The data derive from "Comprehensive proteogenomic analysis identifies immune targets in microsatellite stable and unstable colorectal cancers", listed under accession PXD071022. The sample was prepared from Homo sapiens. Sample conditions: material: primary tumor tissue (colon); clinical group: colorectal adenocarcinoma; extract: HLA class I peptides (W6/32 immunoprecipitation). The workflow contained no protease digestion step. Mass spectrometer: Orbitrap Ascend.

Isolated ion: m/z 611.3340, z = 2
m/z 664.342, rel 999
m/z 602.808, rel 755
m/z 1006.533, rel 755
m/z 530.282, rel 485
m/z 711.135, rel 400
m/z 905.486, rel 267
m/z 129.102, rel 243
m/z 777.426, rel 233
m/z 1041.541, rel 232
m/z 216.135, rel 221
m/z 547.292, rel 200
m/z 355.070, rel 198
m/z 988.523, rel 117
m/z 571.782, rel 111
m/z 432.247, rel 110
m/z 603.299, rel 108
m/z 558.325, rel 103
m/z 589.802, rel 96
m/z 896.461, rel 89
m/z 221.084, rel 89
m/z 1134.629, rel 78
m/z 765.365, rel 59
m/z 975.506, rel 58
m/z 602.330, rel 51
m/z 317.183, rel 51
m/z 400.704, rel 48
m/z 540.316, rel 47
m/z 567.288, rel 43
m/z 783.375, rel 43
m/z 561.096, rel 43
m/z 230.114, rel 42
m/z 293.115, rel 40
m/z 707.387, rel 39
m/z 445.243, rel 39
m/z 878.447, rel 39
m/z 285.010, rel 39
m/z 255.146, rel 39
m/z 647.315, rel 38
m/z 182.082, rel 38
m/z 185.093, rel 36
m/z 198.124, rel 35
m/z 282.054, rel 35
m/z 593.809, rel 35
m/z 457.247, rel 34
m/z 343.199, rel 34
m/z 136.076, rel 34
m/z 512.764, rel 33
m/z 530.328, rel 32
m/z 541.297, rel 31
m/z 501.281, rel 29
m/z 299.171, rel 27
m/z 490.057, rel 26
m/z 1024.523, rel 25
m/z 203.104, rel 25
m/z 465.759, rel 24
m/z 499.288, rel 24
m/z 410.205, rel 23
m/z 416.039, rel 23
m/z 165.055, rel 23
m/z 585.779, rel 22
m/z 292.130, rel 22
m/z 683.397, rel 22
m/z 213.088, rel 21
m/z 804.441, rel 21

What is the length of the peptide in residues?
It contains 10 residues.

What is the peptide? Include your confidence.
* SKTQIPTQRY (firm)

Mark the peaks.
  136.076 immonium Y
  182.082 y_1
  198.124 b_2-18
  216.135 b_2
  230.114 internal TQ
  299.171 b_3-18
  317.183 b_3
  343.199 internal TQI
  445.243 b_4
  530.328 a_5
  540.316 b_5-18
  541.297 b_5-17
  558.325 b_5
  567.288 y_4
  602.330 precursor-18(2+)
  647.315 y_5-17
  664.342 y_5
  777.426 y_6
  905.486 y_7
  988.523 y_8-18
  1006.533 y_8
  1134.629 y_9

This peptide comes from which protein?
Proteasome subunit alpha type-1 (PSMA1, P25786), residues 114 to 123.

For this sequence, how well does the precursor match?
Expected m/z 611.3329; deviation +1.7 ppm.

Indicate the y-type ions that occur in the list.
y1, y4, y5, y6, y7, y8 and y9.

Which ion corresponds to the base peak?
The m/z 664.342 peak is y_5, meaning the last 5 residues (PTQRY), charge 1+.